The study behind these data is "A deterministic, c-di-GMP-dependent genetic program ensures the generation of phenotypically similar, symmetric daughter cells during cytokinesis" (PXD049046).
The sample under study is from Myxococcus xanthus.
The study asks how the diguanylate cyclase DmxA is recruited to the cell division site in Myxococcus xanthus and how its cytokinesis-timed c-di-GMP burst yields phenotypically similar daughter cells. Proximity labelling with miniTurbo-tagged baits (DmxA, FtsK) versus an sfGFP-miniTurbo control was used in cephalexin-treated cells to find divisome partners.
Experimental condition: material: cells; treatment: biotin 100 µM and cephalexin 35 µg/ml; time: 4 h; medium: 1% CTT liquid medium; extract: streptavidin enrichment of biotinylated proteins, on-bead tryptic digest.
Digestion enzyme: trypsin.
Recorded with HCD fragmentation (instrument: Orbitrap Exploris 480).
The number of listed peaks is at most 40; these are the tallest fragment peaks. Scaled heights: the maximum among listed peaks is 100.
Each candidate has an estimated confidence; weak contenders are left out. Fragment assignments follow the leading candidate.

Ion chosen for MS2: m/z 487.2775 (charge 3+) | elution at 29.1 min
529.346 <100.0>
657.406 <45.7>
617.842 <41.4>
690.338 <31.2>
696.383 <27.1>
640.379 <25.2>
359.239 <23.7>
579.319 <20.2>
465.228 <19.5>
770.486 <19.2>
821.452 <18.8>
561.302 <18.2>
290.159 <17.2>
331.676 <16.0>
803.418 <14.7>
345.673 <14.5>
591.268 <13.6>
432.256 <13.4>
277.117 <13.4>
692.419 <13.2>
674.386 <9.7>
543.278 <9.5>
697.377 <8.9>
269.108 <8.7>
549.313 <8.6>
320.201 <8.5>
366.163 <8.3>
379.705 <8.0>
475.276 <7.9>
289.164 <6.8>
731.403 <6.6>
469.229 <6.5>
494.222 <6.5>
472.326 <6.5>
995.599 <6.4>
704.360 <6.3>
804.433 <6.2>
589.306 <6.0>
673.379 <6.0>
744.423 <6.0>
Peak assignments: 529.346 = y5, 657.406 = y6, 690.338 = b6, 640.379 = y6-NH3, 359.239 = y3, 465.228 = b4, 770.486 = y7, 803.418 = b7, 345.673 = b6²⁺, 591.268 = internal-PHMPQ, 269.108 = internal-HM, 472.326 = y4, 995.599 = y9
Candidate: VPHMPQLQGLLAR
ID confidence: near certain
Runners-up: none
Mass error: -1.6 ppm | Explained intensity: 50% | Observed mass: 1458.811 Da